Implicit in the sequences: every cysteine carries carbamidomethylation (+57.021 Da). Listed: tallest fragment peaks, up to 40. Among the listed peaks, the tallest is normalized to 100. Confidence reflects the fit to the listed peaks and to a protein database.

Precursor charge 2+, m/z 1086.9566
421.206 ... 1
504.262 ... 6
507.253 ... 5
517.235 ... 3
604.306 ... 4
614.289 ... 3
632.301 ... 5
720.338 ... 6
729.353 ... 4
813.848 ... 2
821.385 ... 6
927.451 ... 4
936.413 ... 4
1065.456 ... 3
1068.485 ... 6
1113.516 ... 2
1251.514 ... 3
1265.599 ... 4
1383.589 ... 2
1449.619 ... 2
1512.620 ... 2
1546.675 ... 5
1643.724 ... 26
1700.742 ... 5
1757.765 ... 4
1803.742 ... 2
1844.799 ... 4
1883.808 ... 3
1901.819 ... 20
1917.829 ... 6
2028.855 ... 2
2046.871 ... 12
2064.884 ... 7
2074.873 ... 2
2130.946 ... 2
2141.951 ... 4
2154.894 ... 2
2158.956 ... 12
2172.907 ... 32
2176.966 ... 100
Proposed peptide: DDTYVHDGTVCGSGQVCFR (confidence 0.50); CRSLDCCFYRGVCYEK (confidence 0.10)
More than one sequence is compatible with the scan.
Measured neutral mass: 2171.899 Da
Identified fragments (first sequence):
- 2172.907: prec

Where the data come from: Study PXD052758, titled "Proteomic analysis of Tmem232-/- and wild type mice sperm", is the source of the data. Species sampled: Mus musculus. Conditions of this sample: material: sperm from caudal epididymis; time: 8 weeks old; multiplexed genotypes: Tmem232 knockout and wild type. The protease here was trypsin. Acquired on timsTOF Pro. The peak lists were processed by MaxQuant, which moves fragments of known charge to their 1+ m/z.